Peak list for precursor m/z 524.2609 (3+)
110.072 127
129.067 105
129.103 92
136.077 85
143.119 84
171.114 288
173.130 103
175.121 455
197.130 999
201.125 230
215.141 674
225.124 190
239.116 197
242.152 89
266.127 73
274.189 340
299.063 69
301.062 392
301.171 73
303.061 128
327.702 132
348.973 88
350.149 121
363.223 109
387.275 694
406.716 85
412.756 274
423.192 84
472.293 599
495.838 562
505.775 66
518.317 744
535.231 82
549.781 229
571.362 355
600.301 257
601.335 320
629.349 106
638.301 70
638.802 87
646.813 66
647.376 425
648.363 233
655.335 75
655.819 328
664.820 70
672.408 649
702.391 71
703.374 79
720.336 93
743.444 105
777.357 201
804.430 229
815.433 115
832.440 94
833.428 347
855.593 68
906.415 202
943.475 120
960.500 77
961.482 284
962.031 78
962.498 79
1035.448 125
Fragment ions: imm H 110.072, y1 175.121, a2 215.141, b2-H2O 225.124, y2 274.189, y3 387.275, y4 518.317, y9^2+ 549.781, y10^2+ 600.301, y5-H2O 629.349, y11-H2O^2+ 655.819, y11^2+ 664.820, b6-H2O 720.336, b7-H2O 777.357, y7 833.428, y8-H2O 943.475, y8 961.482, b9-H2O 1035.448
Putative peptide: EIETHQGQ[Deamidated]EMLVR - 98%
Mods: deamidation on Q8 | Calculated monoisotopic mass: 1569.7457 Da | Backbone bonds with an ion: 9 of 12 | Protein match: Serine protease FAM111A (FAM111A, Q96PZ2) | Location: 117-129 | Protein's organism: Homo sapiens | Order not shown by the fragments: E1-I2, G7-E9

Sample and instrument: The origin of the sample is Homo sapiens. Protein cleavage by trypsin. Fragmented using HCD.